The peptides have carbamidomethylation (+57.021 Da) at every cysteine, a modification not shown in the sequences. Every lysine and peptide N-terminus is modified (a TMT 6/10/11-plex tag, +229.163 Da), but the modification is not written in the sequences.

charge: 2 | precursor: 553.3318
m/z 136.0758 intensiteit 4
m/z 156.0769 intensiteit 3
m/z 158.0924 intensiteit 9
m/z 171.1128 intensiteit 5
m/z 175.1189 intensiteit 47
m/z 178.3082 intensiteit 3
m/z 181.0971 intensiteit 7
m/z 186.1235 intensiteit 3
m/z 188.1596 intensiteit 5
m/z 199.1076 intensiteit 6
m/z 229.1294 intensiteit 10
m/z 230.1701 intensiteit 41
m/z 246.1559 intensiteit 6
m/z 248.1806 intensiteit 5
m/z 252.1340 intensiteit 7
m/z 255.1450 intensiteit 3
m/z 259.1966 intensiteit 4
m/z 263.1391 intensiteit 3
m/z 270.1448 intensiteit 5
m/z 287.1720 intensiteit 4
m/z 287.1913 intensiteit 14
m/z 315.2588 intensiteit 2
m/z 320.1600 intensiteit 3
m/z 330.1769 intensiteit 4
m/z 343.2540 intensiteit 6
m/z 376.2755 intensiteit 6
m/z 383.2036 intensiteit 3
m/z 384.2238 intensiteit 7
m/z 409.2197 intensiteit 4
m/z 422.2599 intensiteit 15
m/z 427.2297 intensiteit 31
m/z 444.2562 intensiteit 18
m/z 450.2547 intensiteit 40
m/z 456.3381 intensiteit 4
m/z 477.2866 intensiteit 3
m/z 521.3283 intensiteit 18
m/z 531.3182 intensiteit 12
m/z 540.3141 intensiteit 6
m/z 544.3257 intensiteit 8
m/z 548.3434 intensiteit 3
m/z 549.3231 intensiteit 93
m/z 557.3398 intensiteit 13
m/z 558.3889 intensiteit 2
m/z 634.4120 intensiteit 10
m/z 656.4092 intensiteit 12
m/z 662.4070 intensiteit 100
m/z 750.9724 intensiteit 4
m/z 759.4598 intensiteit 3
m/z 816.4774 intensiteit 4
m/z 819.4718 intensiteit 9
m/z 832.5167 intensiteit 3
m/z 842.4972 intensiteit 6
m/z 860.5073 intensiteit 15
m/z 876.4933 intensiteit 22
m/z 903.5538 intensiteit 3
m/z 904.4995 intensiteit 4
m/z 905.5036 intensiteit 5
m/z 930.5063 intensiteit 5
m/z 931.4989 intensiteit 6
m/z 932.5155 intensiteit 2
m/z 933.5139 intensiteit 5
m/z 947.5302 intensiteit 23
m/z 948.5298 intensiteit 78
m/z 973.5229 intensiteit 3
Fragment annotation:
136.0758,immonium Y
158.0924,y1-NH3
171.1128,PT-CO internal
175.1189,y1
181.0971,PT-H2O internal
199.1076,PT internal
229.1294,y2-NH3
230.1701,cleaved tag
246.1559,y2
252.1340,PTA-H2O internal
259.1966,a1
263.1391,YV internal
270.1448,PTA internal
287.1913,b1
330.1769,y3-NH3
422.2599,a2
427.2297,y4-NH3
444.2562,y4
450.2547,b2
521.3283,a3
531.3182,b3-H2O
540.3141,y5-NH3
544.3257,precursor-H2O++
549.3231,b3
557.3398,y5
634.4120,a4
656.4092,y6
662.4070,b4
759.4598,b5
819.4718,y7
832.5167,a6
842.4972,b6-H2O
860.5073,b6
ID: GYVLPTAR (secure)
PTMs: only the fixed ones | Formula: C48[13C]4H85N12[15N]O13 | Calculated monoisotopic mass: 1104.6494 Da | Precursor error: -0.3 ppm | Intensity explained: 72% | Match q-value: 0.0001 | Protein's organism: Mus musculus | Order not shown by the fragments: none

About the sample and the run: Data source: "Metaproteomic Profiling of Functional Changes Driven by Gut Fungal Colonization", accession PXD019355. Sample from Mus musculus. Conditions of this sample: material: jejunal tissue. The protease here was trypsin. Spectra from Orbitrap Fusion Lumos, fragmentation method HCD.